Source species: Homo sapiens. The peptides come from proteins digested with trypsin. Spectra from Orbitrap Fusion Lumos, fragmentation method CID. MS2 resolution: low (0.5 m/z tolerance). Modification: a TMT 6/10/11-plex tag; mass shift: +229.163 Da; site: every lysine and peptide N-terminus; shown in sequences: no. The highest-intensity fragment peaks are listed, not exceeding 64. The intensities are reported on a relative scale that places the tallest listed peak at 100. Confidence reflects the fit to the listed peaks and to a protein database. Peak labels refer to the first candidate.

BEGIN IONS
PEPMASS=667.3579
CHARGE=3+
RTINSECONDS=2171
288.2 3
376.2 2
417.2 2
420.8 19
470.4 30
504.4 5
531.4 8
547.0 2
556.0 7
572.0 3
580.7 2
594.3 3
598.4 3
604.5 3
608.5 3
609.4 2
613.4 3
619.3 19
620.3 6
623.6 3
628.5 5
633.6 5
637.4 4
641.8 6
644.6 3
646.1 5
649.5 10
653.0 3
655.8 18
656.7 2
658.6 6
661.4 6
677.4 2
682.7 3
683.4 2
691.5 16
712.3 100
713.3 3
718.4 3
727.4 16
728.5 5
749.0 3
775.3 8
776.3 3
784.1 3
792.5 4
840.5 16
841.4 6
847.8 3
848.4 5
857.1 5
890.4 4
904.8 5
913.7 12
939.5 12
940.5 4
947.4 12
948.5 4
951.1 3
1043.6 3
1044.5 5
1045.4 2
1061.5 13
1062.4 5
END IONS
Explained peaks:
ion	m/z
y2+	288.2
y3+	417.2
y4+	504.4
y5+	619.3
y6+	718.4
y7+	775.3
y8+	890.4
y9+	947.4
y10+	1061.5
y10++	531.4
y11++	580.7
y12++	637.4
b4+	598.4
b5+	727.4
b6+	840.5
b6++	420.8
b7+	939.5
b7++	470.4
b11++	641.8
b12++	691.5
b16++	913.7
y5+ 13C	620.3
b5+ 13C	728.5
y7+ 13C	776.3
b6+ 13C	841.4
b7+ 13C	940.5
y9+ 13C	948.5
y10+ 13C	1062.4
Best candidate: GTPLELVNGDGVDSEIR - very strong, 99%
Mass error: +4.7 ppm; Matched intensity: 50%; Backbone bonds with an ion: 13 of 16; Taxon: Homo sapiens; Observed mass: 1999.052 Da; Order not shown by the fragments: G1-L4